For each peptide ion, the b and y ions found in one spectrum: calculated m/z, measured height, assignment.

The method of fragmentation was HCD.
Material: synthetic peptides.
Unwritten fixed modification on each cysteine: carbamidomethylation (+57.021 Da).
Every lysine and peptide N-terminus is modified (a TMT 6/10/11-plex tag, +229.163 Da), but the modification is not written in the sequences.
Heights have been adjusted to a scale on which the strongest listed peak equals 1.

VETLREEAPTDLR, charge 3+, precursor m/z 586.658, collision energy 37
175.119; I=0.150 (y1)
288.203; I=1.000 (y2)
301.169; I=0.020 (y5++)
329.239; I=0.030 (b1)
414.761; I=0.040 (b5++)
458.281; I=0.050 (b2)
479.282; I=0.020 (b6++)
543.803; I=0.090 (b7++)
559.329; I=0.050 (b3)
579.322; I=0.070 (b8++)
601.330; I=0.060 (y5)
627.848; I=0.010 (b9++)
650.846; I=0.020 (y11++)
672.367; I=0.050 (y6)
678.372; I=0.030 (b10++)
715.368; I=0.010 (y12++)
735.885; I=0.630 (b11++)
792.428; I=0.020 (b12++)
801.410; I=0.070 (y7)
930.453; I=0.020 (y8)

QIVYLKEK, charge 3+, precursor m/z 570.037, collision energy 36
358.229; I=0.040 (b1)
376.276; I=0.040 (y1)
431.792; I=0.010 (y3++)
471.313; I=0.030 (b2)
505.318; I=0.020 (y2)
569.865; I=0.030 (y5++)
570.381; I=1.000 (b3)
602.397; I=0.010 (b6++)
619.400; I=0.040 (y6++)
666.918; I=0.020 (b7++)
675.942; I=0.060 (y7++)
733.445; I=0.010 (b4)
862.576; I=0.010 (y3)
1138.724; I=0.010 (y5)

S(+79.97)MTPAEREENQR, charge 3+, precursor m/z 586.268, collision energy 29
175.119; I=0.260 (y1)
397.169; I=0.170 (b1)
416.207; I=0.400 (y6++)
417.220; I=0.150 (y3)
541.749; I=0.090 (b7++)
546.263; I=0.120 (y4)
564.773; I=1.000 (y9++)
606.270; I=0.070 (b8++)
615.297; I=0.170 (y10++)
629.257; I=0.090 (b3)
670.791; I=0.140 (b9++)
675.306; I=0.110 (y5)
680.817; I=0.410 (y11++)
727.813; I=0.120 (b10++)
791.842; I=0.120 (b11++)
797.347; I=0.110 (b5)
926.389; I=0.070 (b6)

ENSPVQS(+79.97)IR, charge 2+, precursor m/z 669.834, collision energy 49
175.119; I=0.790 (y1)
288.203; I=0.290 (y2)
359.213; I=0.430 (b1)
473.256; I=0.490 (b2)
560.288; I=1.000 (b3)
657.341; I=0.080 (b4)
756.409; I=0.170 (b5)
884.468; I=0.030 (b6)

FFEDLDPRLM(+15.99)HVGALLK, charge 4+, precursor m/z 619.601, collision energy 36
376.276; I=0.420 (y1)
377.239; I=0.040 (b1)
489.360; I=0.480 (y2)
493.973; I=0.110 (y11+++)
524.307; I=0.040 (b2)
549.611; I=0.030 (b11+++)
601.641; I=0.040 (b13+++)
602.444; I=0.200 (y3)
625.324; I=0.030 (b8++)
653.350; I=0.070 (b3)
673.481; I=0.120 (y4)
681.866; I=0.020 (b9++)
730.502; I=0.500 (y5)
740.455; I=0.020 (y11++)
755.384; I=0.080 (b10++)
768.377; I=0.220 (b4)
823.914; I=0.100 (b11++)
829.571; I=0.040 (y6)
881.461; I=0.030 (b5)
937.477; I=0.020 (b14++)
996.488; I=1.000 (b6)

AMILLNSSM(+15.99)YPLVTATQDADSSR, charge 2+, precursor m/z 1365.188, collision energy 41
175.119; I=0.180 (y1)
262.151; I=0.050 (y2)
301.207; I=0.680 (b1)
349.183; I=0.570 (y3)
432.248; I=1.000 (b2)
464.210; I=0.030 (y4)
535.247; I=0.390 (y5)
545.332; I=0.880 (b3)
650.274; I=0.070 (y6)
658.416; I=0.520 (b4)
771.500; I=0.230 (b5)
778.333; I=0.050 (y7)
879.380; I=0.030 (y8)
885.543; I=0.100 (b6)
950.417; I=0.070 (y9)
972.575; I=0.050 (b7)
1051.465; I=0.060 (y10)
1059.607; I=0.040 (b8)
1150.533; I=0.030 (y11)
1360.670; I=0.070 (y13)

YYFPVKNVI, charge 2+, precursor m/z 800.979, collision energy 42
231.170; I=0.100 (y2)
393.234; I=1.000 (b1)
556.297; I=0.810 (b2)
628.876; I=0.100 (b6++)
685.897; I=0.130 (b7++)
702.471; I=0.220 (y4)
703.365; I=0.500 (b3)
735.431; I=0.020 (b8++)
800.418; I=0.050 (b4)
898.592; I=0.280 (y6)
899.486; I=0.050 (b5)
1045.661; I=0.070 (y7)
1208.724; I=0.040 (y8)

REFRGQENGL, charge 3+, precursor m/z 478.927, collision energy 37
132.102; I=0.800 (y1)
189.123; I=0.533 (y2)
193.639; I=0.144 (b1++)
258.161; I=0.144 (b2++)
303.166; I=0.067 (y3)
386.271; I=0.078 (b1)
409.745; I=0.178 (b4++)
438.256; I=0.411 (b5++)
502.285; I=0.256 (b6++)
566.807; I=0.900 (b7++)
623.828; I=1.000 (b8++)
652.339; I=0.600 (b9++)
920.458; I=0.067 (y8)

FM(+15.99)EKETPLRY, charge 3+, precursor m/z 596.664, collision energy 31
182.081; I=0.227 (y1)
377.239; I=0.320 (b1)
505.791; I=0.267 (b4++)
548.319; I=0.413 (y4)
568.337; I=0.653 (y7++)
570.312; I=0.773 (b5++)
620.836; I=1.000 (b6++)
632.859; I=0.347 (y8++)
649.367; I=0.733 (y5)
653.317; I=0.160 (b3)
669.362; I=0.173 (b7++)
706.376; I=0.173 (y9++)
725.904; I=0.760 (b8++)
778.409; I=0.147 (y6)

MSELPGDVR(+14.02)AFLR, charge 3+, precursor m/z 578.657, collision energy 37
175.119; I=0.100 (y1)
361.211; I=0.040 (b1)
388.250; I=1.000 (y6++)
435.271; I=0.010 (y3)
448.243; I=0.020 (b2)
506.309; I=0.060 (y4)
522.801; I=0.020 (y9++)
577.285; I=0.200 (b3)
687.380; I=0.030 (y12++)
690.369; I=0.130 (b4)
723.884; I=0.020 (b11++)
780.426; I=0.030 (b12++)
959.471; I=0.160 (b7)

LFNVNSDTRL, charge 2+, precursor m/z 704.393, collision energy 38
132.102; I=0.020 (y1)
288.203; I=0.080 (y2)
343.254; I=0.310 (b1)
389.251; I=1.000 (y3)
490.323; I=0.120 (b2)
504.278; I=0.010 (y4)
591.310; I=0.020 (y5)
604.366; I=0.230 (b3)
638.846; I=0.070 (b9++)
703.434; I=0.120 (b4)
705.353; I=0.040 (y6)
804.421; I=0.030 (y7)
817.477; I=0.070 (b5)
904.509; I=0.020 (b6)
918.464; I=0.040 (y8)
1019.536; I=0.360 (b7)
1065.532; I=0.120 (y9)
1120.584; I=0.020 (b8)

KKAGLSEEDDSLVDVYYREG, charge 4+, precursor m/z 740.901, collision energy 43
181.095; I=0.120 (y3++)
294.218; I=0.120 (b1++)
344.158; I=0.230 (y5++)
361.183; I=0.120 (y3)
395.948; I=0.110 (b5+++)
424.958; I=0.070 (b6+++)
467.973; I=0.160 (b7+++)
510.987; I=0.120 (b8+++)
524.246; I=0.270 (y4)
549.329; I=0.370 (b9+++)
587.428; I=0.160 (b1)
587.671; I=0.660 (b10+++)
593.418; I=0.120 (b5++)
616.682; I=0.170 (b11+++)
636.934; I=0.140 (b6++)
687.310; I=0.460 (y5)
701.455; I=0.240 (b7++)
765.977; I=0.150 (b8++)
786.378; I=0.690 (y6)
823.490; I=0.260 (b9++)
881.003; I=1.000 (b10++)
901.405; I=0.690 (y7)
924.520; I=0.300 (b11++)
1000.473; I=0.330 (y8)